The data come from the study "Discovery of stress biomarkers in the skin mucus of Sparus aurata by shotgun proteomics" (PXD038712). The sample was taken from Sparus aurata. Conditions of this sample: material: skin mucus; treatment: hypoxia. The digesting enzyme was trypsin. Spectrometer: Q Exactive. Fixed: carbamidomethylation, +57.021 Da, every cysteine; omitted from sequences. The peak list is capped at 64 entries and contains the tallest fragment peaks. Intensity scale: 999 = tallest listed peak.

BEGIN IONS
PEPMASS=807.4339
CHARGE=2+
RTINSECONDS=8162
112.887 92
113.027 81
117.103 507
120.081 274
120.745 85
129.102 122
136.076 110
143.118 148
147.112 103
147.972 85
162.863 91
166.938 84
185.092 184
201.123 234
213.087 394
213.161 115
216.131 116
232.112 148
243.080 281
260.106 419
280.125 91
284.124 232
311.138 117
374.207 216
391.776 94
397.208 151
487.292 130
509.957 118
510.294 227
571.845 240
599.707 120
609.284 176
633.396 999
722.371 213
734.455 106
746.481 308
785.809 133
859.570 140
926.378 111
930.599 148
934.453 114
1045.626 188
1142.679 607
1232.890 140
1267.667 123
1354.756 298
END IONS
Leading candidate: VCPDPDALLPYLIK
Assignment confidence: 0.99
Lower-ranked matches: none close
Formula: C75H120N16O21S
Bond coverage: 8 of 13
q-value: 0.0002
From protein: Si:ch211-210b2.2 (LOC115569421, A0A671TIB5)
Species: Sparus aurata
Order not shown by the fragments: V1-C2, P3-D4, P10-I13
Matched peaks: 633.396 y5, 1142.679 y10, 260.106 b2, 213.087 PD internal, 746.481 y6, 1354.756 y12, 571.845 y10++, 284.124 PDA internal, 510.294 PDALL internal, 374.207 LPY internal, 1045.626 y9, 185.092 PD-CO internal, 609.284 PDPDAL internal, 397.208 PDAL internal, 930.599 y8, 232.112 a2, 859.570 y7, 487.292 LLPY internal, 129.102 y1-H2O, 136.076 immonium Y, 147.112 y1